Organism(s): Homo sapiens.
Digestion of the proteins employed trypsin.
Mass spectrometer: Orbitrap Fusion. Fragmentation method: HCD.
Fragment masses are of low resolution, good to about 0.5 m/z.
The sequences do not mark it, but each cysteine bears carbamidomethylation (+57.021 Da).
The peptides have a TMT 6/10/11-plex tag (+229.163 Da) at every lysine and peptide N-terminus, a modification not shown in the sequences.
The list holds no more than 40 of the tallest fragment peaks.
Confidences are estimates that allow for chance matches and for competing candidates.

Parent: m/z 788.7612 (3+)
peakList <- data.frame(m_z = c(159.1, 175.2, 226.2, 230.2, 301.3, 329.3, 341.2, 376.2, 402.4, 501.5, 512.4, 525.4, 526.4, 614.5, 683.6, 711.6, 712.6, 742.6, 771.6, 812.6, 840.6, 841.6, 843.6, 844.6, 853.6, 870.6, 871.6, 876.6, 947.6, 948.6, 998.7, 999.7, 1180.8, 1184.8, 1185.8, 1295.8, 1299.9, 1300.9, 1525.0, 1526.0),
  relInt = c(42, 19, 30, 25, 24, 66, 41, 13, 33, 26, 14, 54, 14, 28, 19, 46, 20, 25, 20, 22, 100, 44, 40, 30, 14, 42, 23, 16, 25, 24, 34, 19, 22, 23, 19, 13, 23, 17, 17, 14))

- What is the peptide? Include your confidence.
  {"VPVWEPQDWQQQLVNIR": "99%"}

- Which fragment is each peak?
  - 159.1: W immonium
- 175.2: y1
- 301.3: a1
- 329.3: b1
- 402.4: y3
- 501.5: y4
- 525.4: b3
- 526.4: b3 M+1
- 614.5: y5
- 683.6: a4
- 711.6: b4
- 712.6: b4 M+1
- 742.6: y6
- 840.6: b5
- 841.6: b5 M+1
- 853.6: y7-NH3
- 870.6: y7
- 871.6: y7 M+1
- 998.7: y8
- 999.7: y8 M+1
- 1180.8: b8
- 1184.8: y9
- 1185.8: y9 M+1
- 1299.9: y10
- 1300.9: y10 M+1
- 1525.0: y12
- 1526.0: y12 M+1